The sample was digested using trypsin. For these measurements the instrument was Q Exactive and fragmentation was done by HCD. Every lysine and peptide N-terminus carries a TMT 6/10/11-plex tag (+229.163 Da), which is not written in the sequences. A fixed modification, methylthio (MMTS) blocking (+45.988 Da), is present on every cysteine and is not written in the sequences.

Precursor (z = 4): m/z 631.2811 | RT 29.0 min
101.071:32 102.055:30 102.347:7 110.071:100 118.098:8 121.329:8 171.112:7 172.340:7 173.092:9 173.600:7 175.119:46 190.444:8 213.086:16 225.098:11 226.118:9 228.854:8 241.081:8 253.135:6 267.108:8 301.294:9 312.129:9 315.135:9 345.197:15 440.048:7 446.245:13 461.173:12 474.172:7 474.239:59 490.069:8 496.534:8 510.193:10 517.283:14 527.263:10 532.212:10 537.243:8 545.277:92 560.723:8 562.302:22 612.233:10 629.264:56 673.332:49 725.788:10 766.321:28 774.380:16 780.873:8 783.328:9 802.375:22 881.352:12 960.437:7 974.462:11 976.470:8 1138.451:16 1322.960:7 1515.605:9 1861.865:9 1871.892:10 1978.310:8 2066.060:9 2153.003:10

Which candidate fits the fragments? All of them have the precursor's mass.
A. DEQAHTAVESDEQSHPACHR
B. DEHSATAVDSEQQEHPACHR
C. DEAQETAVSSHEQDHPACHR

C
Totals of matched b and y ions: 10 for A, 9 for B and 15 for C.

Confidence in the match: secure
Peak identities: [(175.12, "y1"), (461.17, "y3"), (532.21, "y4"), (629.26, "y5"), (315.14, "y5^2+"), (766.32, "y6"), (881.35, "y7"), (1138.45, "y9"), (345.20, "b1"), (474.24, "b2"), (545.28, "b3"), (673.33, "b4"), (802.38, "b5"), (974.46, "b7"), (783.33, "b19^3+"), (612.23, "y5-NH3"), (560.72, "y9-H2O^2+"), (527.26, "b3-H2O"), (446.25, "a2"), (517.28, "a3"), (774.38, "a5"), (171.11, "AV internal"), (173.09, "TA internal"), (225.10, "SH internal"), (267.11, "HE internal"), (312.13, "SSH internal"), (510.19, "HEQD internal"), (101.07, "immonium Q"), (102.06, "immonium E"), (110.07, "immonium H")]